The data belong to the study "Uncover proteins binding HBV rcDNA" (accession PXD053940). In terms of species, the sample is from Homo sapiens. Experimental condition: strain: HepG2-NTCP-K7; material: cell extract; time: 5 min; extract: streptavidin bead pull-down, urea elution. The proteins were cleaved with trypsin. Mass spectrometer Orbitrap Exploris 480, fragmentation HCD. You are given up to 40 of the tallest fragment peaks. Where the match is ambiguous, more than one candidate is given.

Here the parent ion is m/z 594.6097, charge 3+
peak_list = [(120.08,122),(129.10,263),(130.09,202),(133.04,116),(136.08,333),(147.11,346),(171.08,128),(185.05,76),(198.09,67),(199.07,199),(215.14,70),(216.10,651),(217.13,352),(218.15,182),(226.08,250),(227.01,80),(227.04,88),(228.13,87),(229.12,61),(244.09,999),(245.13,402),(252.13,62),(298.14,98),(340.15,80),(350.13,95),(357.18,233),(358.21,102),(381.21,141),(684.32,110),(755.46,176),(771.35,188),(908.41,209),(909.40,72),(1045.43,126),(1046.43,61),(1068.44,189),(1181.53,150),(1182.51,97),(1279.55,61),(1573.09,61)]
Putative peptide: NEIPFLC[Carbamidomethyl]HSSTDYAK, 0.99
Precursor mass error: -1.0 ppm
From protein: Soluble lamin-associated protein of 75 kDa (FAM169A, Q9Y6X4)
Position in protein: 132-146
Protein's organism: Homo sapiens
Observed mass: 1780.807 Da
Residues whose order the peaks leave open: N1-E2, P4-F5, S10-D12
Fragment annotation:
mz,ion
120.08,immonium F
129.10,y1-H2O
130.09,y1-NH3
133.04,immonium C(cam)
136.08,immonium Y
147.11,y1
216.10,a2
217.13,int. PF-CO
218.15,y2
226.08,b2-H2O
244.09,b2
245.13,int. PF
340.15,b3-NH3
350.13,int. DYA
357.18,b3
358.21,int. IPF
381.21,y3
684.32,y6
771.35,y7
908.41,y8
1068.44,y9
1181.53,y10